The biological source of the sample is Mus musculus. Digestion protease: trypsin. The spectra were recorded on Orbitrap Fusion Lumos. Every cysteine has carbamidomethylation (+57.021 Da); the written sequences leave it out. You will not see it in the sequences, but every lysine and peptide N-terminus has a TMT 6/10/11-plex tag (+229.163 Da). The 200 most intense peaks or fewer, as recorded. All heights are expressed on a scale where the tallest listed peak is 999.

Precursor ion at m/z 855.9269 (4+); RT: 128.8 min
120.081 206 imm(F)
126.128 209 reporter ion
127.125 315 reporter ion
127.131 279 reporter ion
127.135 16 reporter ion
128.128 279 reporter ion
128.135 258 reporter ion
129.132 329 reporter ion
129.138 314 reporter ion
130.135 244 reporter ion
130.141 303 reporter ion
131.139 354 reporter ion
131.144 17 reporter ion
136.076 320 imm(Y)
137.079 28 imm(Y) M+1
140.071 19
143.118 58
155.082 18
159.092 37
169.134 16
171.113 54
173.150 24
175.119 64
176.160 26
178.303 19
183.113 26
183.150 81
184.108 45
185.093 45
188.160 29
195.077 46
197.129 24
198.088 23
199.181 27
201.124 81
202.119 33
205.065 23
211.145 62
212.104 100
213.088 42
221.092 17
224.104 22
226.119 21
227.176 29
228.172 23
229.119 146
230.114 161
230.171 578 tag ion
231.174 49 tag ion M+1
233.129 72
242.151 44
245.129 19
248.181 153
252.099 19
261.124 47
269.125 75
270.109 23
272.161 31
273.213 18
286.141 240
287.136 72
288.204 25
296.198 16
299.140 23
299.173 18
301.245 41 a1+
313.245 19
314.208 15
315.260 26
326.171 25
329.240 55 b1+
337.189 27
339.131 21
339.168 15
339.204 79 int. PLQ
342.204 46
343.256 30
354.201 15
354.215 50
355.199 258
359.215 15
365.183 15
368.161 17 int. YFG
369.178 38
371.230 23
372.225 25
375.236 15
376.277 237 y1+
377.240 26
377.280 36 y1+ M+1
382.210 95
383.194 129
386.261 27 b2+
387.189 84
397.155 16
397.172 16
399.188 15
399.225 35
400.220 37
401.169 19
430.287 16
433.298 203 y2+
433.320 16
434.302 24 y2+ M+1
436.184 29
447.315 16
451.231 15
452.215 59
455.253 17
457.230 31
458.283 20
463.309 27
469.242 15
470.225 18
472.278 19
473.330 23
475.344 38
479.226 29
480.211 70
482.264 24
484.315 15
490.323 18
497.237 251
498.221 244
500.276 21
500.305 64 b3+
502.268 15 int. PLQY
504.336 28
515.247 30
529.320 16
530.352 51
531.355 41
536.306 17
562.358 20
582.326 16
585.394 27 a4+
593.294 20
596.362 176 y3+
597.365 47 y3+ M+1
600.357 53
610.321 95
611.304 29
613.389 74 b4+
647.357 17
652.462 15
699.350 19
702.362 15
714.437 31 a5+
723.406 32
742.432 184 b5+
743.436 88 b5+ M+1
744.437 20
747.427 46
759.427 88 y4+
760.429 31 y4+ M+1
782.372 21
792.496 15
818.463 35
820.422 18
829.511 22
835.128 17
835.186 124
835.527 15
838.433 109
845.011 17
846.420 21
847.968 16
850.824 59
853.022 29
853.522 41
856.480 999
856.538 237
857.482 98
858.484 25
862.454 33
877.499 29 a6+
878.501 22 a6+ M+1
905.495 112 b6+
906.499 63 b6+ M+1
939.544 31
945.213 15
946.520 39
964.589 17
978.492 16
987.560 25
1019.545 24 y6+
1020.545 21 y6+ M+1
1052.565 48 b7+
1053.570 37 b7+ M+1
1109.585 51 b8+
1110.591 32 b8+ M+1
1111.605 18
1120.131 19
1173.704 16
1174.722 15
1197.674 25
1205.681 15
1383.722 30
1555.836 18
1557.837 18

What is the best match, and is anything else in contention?
VGNIEYFGM[Oxidation]GGYYGFPLQYYPYYGK, near certain, 99%
Another precursor seems to contribute: EVAAFAQFGSDLDAATQQLLSR (3+), giving 175.119 is y1+, 375.236 is y3+, 458.283 is b2+, 529.320 is b3+, 600.357 is b4+, 744.437 is y6+, 747.427 is b5+, 818.463 is b6+, 946.520 is b7+, 987.560 is y9+